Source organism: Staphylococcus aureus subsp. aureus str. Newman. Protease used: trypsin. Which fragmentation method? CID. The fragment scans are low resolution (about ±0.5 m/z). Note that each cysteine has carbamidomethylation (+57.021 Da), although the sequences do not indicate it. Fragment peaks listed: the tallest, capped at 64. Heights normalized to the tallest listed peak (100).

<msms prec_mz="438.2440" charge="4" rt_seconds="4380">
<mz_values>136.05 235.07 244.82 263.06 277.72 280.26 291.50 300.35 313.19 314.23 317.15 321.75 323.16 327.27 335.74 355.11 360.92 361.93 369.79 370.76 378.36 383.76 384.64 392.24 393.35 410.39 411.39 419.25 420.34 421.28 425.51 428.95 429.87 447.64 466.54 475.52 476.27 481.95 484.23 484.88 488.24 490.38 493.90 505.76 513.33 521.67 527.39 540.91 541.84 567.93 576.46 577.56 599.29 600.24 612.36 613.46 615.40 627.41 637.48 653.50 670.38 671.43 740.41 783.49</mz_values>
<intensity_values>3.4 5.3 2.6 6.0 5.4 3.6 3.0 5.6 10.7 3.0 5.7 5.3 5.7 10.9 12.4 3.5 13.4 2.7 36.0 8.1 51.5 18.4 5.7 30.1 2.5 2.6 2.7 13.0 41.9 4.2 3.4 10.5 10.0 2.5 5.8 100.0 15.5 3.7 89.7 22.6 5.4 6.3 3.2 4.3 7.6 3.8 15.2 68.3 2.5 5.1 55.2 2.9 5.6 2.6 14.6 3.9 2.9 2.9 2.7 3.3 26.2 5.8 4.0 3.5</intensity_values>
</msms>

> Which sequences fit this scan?
1. GLHYQALQVLHTYAK[Label:13C(6)15N(2)]	99%

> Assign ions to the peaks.
ion	m/z
immonium Y	136.05
a3	280.26
b6++	335.74
y9+++	360.92
b7++	392.24
y7++	420.34
y8++	484.23
y4	490.38
y9++	540.91
y10++	576.46
b5	599.29
b5 M+1	600.24
y5	627.41
b6	670.38
b6 M+1	671.43
y6	740.41
b7	783.49

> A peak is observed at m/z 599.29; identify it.
m/z 599.29 is due to b5, that is, the first 5 residues (GLHYQ), charge 1+.